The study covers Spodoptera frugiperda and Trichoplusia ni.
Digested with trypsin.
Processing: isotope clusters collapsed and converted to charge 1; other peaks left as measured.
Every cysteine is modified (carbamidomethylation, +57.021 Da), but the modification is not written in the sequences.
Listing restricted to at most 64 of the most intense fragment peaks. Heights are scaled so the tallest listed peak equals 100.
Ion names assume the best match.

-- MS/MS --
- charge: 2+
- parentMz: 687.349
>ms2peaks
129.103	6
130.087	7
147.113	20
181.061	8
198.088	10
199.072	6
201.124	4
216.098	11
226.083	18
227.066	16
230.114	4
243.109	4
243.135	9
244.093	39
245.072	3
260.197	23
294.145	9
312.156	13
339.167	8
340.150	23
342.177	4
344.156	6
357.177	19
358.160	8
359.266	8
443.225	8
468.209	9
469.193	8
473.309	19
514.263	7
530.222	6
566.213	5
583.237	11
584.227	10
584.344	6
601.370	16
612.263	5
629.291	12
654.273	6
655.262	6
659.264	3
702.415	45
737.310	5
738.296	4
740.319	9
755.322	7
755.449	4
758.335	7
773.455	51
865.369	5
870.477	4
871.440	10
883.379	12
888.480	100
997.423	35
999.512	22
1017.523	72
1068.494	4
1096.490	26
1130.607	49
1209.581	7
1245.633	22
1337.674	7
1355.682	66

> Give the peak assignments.
y8: 888.48
y9: 1017.52
y7: 773.46
y10: 1130.61
y6: 702.42
b2: 244.09
b9-H2O: 997.42
b10-H2O: 1096.49
b3-NH3: 340.15
y2: 260.20
y11: 1245.63
y9-H2O: 999.51
y1: 147.11
b3: 357.18
y4: 473.31
b2-H2O: 226.08
b2-NH3: 227.07
y5: 601.37
b8-H2O: 883.38
b5-H2O: 583.24
a2: 216.10
b5-NH3: 584.23
int. LE: 243.14
b4-H2O: 468.21
b3-H2O: 339.17
int. DLE: 358.16
int. TQNV: 443.23
y3: 359.27
b4-NH3: 469.19
y1-NH3: 130.09
b7-H2O: 755.32
b11-H2O: 1209.58
y5-NH3: 584.34
b6-H2O: 654.27
y1-H2O: 129.10
int. TQN: 344.16
b6-NH3: 655.26
int. QNV: 342.18
y8-H2O: 870.48
int. QN: 243.11
int. TQ: 230.11
y7-H2O: 755.45

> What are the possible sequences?
- QDLEDATQNVIK	99%

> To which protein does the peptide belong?
Probable prefoldin subunit 6 (LOC113505957, A0A7E5WVT9, Trichoplusia ni), residues 67 to 78.